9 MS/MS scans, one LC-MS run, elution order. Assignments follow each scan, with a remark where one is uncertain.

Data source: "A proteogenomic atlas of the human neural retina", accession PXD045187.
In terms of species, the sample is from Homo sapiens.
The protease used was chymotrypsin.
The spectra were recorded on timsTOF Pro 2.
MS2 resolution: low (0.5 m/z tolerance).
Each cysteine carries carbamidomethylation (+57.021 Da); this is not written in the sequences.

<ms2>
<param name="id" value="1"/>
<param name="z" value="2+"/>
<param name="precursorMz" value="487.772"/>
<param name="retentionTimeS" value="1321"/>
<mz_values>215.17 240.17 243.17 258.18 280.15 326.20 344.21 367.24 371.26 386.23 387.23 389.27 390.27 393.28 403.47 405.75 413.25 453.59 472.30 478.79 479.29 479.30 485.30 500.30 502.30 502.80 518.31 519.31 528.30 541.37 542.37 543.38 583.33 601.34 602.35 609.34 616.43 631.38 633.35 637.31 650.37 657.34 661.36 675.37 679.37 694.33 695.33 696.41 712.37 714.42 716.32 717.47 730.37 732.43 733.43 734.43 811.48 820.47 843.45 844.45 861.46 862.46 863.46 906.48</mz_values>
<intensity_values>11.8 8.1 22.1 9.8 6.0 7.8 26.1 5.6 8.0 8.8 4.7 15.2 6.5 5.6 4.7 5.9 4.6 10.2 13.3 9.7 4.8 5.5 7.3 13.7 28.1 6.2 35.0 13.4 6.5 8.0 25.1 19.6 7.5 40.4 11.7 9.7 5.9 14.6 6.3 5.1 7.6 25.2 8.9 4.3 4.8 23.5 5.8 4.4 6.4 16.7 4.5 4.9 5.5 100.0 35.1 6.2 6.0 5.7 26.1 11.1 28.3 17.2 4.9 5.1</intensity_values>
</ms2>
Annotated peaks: a2 = 215.17, b2 = 243.17, b3-H2O = 326.20, b3 = 344.21, y3-H2O = 371.26, y3 = 389.27, precursor-H2O 2+ = 478.79, y4-H2O = 500.30, y4 = 518.31, y4 M+1 = 519.31, y5 = 631.38, b6 = 714.42, y6 = 732.43, y6 M+1 = 733.43, b7 = 843.45, y7 = 861.46, y7 M+1 = 862.46
Proposed sequence: LETIEKEL - 99%
From protein: Phosducin (PDC, P20941)
Location: 124-131
Order not fixed by the main ion series: none

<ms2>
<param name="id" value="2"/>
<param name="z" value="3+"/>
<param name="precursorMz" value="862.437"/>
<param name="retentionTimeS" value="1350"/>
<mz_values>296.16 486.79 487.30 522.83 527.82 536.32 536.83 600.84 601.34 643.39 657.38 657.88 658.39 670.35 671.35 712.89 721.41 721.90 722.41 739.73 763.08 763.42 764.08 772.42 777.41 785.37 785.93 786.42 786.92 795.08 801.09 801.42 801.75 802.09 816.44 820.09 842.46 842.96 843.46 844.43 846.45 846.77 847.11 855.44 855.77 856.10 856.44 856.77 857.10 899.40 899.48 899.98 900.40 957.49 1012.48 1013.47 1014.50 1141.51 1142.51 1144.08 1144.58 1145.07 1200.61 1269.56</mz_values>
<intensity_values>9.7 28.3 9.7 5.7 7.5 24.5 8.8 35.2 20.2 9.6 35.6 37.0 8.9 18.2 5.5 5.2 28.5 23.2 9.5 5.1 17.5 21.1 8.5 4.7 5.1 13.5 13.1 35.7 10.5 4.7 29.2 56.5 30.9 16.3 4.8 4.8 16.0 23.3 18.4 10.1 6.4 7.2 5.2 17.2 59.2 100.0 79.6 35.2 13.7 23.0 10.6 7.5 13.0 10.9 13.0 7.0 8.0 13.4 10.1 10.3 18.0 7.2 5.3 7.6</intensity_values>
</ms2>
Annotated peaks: b4 or b9 2+ = 536.32, y15 3+ = 600.84, y6 = 763.42, y13-H2O 2+ = 777.41, b6 or y13 2+ = 786.42, y14 2+ = 842.96, precursor-H2O 3+ = 856.44, b8 = 1014.50
Proposed sequence: VLCYLHDLGIMHRDVKM(ox)ENIL - 45%; VLCYLHDLGIM(ox)HRDVKMENIL - 35%; VHFTERSFDLLVKNLNGKSYSM - 10%

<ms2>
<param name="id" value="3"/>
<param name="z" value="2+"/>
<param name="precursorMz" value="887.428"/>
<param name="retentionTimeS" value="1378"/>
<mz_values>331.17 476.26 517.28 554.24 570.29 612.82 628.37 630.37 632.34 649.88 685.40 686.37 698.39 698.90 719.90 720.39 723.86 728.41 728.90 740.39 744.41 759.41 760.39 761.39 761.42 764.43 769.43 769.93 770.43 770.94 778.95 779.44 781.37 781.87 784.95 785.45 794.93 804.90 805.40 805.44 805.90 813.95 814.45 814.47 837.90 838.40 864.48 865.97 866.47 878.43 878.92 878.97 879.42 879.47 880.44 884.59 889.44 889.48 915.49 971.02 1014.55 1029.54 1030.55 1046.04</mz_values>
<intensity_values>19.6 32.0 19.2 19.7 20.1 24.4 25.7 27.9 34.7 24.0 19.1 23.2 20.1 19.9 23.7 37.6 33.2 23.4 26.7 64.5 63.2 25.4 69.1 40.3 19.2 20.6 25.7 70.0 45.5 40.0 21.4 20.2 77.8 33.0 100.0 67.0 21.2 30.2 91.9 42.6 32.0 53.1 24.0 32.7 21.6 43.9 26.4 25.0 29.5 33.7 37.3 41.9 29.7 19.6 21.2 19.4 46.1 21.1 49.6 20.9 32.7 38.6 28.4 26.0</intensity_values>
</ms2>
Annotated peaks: no ion series assigned
Proposed sequence: not identified

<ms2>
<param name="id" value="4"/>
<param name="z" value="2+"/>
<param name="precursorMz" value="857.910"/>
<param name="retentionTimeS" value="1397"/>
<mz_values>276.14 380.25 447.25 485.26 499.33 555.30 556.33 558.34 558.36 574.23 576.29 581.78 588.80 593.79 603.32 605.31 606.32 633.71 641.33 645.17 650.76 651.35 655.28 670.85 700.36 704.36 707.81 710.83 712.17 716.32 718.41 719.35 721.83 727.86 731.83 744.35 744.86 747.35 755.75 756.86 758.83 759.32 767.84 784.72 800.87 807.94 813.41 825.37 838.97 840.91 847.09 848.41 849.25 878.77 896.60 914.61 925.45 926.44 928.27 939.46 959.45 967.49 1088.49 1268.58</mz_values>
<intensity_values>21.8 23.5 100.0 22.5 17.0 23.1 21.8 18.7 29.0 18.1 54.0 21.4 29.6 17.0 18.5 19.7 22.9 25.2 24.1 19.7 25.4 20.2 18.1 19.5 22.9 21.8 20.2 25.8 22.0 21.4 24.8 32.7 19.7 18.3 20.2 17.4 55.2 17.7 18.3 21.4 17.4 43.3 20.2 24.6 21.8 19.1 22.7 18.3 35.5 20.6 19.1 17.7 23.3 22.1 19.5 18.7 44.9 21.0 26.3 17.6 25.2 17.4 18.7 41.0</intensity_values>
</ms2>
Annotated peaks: y4 = 447.25, b5 = 556.33, y5 = 576.29, y7-H2O = 700.36, y7 = 718.41, y15 2+ = 744.35, y16 2+ = 800.87, b8 = 813.41, y10 = 959.45, y11 = 1088.49, b13 = 1268.58
Proposed sequence: NIKAEAEGSPAAEPSPF - 85%; something unlisted - 15%
From protein: Zinc finger protein castor homolog 1 (CASZ1, Q86V15)
Location: 973-989
Order not fixed by the main ion series: K3-E5, S9-P10, P14-F17

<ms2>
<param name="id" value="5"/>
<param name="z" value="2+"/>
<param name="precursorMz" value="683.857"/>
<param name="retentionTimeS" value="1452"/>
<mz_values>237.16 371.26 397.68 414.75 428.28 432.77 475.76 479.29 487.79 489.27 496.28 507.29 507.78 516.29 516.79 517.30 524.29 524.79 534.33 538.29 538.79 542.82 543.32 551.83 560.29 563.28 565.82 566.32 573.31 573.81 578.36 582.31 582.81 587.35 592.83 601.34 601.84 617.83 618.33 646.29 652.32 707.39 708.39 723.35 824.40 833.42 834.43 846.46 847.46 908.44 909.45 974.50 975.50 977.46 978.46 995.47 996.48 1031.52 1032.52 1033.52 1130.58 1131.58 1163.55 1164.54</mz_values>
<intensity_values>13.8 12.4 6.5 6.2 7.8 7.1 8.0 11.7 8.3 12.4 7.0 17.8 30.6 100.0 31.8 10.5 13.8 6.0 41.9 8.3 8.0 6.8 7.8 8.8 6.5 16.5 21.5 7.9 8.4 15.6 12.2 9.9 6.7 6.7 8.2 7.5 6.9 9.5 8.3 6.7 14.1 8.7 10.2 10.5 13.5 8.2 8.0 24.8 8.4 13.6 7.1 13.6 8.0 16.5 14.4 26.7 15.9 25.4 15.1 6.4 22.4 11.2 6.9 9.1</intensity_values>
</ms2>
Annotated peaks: y2 = 237.16, b8 2+ = 487.79, b4-H2O or b9 2+ = 516.29, b4 = 534.33, b10 2+ = 565.82, b11 2+ = 601.34, y8 = 833.42, b7 = 846.46, b7 M+1 = 847.46, b8 = 974.50, b8 M+1 = 975.50, b9 = 1031.52, b9 M+1 = 1032.52, b10 = 1130.58, b10 M+1 = 1131.58
Proposed sequence: IRYTPSQQGVAF - 98%
From protein: SNW domain-containing protein 1 (SNW1, Q13573)
Location: 177-188
Order not fixed by the main ion series: I1-T4, P5-Q7

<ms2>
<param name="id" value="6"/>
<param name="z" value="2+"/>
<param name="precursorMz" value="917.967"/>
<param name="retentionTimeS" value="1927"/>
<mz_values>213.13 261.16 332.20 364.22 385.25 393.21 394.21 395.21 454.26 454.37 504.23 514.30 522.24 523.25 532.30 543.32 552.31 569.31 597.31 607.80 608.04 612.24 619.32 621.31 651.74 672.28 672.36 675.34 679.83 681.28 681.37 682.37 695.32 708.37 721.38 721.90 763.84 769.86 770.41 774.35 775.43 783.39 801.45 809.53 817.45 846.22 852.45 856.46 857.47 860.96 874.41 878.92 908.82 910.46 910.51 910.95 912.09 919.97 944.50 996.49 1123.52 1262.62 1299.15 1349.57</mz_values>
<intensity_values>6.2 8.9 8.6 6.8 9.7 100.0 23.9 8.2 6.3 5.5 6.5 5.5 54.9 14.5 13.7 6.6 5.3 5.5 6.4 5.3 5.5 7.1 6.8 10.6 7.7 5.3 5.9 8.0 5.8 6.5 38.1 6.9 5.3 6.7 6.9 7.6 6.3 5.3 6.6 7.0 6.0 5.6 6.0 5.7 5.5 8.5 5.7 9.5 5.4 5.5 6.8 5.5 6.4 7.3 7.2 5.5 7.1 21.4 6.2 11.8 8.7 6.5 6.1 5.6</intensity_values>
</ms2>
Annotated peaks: no ion series assigned
Proposed sequence: no confident match

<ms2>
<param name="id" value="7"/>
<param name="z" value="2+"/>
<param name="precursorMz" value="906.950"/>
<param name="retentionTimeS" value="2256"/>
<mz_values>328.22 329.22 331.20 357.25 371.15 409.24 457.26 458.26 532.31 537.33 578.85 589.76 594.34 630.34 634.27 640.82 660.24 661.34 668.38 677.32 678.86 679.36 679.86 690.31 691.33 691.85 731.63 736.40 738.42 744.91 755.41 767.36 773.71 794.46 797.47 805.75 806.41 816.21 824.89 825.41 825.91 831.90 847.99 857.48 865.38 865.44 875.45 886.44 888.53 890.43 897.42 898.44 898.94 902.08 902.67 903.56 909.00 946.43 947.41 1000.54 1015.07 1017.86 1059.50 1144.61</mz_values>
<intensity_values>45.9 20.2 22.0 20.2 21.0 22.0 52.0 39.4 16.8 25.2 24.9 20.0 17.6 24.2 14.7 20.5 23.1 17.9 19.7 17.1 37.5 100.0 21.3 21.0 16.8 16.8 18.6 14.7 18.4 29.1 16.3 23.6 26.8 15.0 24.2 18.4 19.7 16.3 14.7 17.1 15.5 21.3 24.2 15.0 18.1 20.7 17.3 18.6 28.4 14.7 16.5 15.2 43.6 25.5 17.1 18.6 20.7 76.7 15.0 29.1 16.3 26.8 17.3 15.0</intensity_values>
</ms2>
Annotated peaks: no ion series assigned
Proposed sequence: no peptide assigned

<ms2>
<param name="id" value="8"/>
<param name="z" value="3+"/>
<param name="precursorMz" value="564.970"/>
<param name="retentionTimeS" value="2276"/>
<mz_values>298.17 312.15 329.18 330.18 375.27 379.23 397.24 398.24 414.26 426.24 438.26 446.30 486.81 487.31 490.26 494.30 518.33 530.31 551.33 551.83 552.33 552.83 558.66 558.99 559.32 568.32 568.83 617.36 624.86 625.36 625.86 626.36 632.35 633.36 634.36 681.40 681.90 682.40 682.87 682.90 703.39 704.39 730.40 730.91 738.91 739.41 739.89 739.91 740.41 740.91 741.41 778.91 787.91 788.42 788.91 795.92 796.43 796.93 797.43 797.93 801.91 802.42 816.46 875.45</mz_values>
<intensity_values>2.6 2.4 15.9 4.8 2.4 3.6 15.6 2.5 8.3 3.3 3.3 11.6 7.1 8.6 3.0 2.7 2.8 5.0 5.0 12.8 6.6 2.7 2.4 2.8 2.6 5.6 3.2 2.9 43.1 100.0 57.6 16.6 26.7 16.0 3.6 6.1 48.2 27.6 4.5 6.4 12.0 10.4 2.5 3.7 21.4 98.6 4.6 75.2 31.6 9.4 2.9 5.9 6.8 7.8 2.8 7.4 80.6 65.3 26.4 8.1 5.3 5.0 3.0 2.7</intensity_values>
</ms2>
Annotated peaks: no ion series assigned
Proposed sequence: unidentified

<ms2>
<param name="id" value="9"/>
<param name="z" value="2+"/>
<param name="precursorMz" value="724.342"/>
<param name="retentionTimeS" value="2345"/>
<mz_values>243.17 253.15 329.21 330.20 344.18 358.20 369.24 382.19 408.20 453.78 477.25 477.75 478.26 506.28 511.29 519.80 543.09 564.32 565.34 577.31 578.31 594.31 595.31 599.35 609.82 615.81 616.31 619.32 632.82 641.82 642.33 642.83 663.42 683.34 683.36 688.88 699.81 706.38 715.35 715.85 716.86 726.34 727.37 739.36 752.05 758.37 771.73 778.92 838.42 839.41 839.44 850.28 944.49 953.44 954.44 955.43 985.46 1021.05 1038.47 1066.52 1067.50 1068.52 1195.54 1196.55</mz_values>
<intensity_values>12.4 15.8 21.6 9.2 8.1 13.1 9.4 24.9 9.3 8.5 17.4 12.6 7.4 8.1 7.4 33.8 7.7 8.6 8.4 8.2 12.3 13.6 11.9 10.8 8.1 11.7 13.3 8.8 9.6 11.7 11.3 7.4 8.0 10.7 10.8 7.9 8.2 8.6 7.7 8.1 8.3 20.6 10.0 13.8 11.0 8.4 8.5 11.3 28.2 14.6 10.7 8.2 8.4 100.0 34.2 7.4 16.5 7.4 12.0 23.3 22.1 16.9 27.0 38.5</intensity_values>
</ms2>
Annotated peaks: y2 = 253.15, b3 = 358.20, y3 = 382.19, y4-H2O or b8 2+ = 477.25, b5 = 594.31, precursor-H2O 2+ = 715.35, b7 = 838.42, b7 M+1 = 839.41, b8 = 953.44, b8 M+1 = 954.44, b9 = 1066.52, b10 = 1195.54
Proposed sequence: IDEVHMLDIESF - 98%
From protein: RuvB-like 2 (RUVBL2, Q9Y230)
Location: 298-309
Order not fixed by the main ion series: I1-E3, V4-H5, M6-L7, S11-F12